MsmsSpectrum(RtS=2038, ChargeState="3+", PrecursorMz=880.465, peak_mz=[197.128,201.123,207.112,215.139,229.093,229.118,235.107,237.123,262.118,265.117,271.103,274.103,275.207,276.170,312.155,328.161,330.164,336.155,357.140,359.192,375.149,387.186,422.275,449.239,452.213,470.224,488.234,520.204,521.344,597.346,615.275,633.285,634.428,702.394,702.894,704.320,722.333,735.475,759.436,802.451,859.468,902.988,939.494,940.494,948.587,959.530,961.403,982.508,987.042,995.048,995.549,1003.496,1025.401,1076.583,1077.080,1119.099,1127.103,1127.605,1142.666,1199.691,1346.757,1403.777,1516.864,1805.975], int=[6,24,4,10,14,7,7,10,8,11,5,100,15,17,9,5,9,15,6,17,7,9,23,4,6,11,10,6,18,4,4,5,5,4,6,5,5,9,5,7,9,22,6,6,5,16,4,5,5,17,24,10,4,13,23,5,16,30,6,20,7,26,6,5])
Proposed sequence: SADITYALSNSLGFGGHNVTIVFKK
Assignment confidence: 0.99
Share of listed intensity explained: 85%
Backbone bonds with an ion: 19 of 24
Species: Acetivibrio thermocellus
Peaks accounted for: 275.207: y2 | 422.275: y3 | 521.344: y4 | 634.428: y5 | 735.475: y6 | 948.587: y8 | 1142.666: y10 | 1199.691: y11 | 1346.757: y12 | 1403.777: y13 | 702.394: y13(2+) | 1516.864: y14 | 802.451: y15(2+) | 859.468: y16(2+) | 902.988: y17(2+) | 959.530: y18(2+) | 995.048: y19(2+) | 1076.583: y20(2+) | 1127.103: y21(2+) | 274.103: b3 | 387.186: b4 | 488.234: b5 | 722.333: b7 | 470.224: b5-H2O | 633.285: b6-H2O | 704.320: b7-H2O | 359.192: a4 | 197.128: int(IT-H2O) | 201.123: int(LS) | 207.112: int(YA-CO) | 215.139: int(IT) | 229.118: int(DI) | 235.107: int(YA) | 237.123: int(TY-CO) | 262.118: int(GFG) | 265.117: int(TY) | 276.170: int(FK) | 312.155: int(DIT-H2O) | 330.164: int(DIT) | 336.155: int(TYA) | 449.239: int(ITYA) | 702.894: y13(2+) M+1 | 995.549: y19(2+) M+1 | 1077.080: y20(2+) M+1 | 1127.605: y21(2+) M+1

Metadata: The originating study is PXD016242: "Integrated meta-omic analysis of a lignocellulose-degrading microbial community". Recorded for this sample: organism: SEM1b microbial consortium (Ruminiclostridium thermocellum, Coprothermobacter proteolyticus, Methanothermobacter thermautotrophicus and others); material: cells from culture; medium: spruce cellulose medium; time: 18 h. Digestion protease: trypsin. Fragment spectra were generated by HCD and measured on Q Exactive.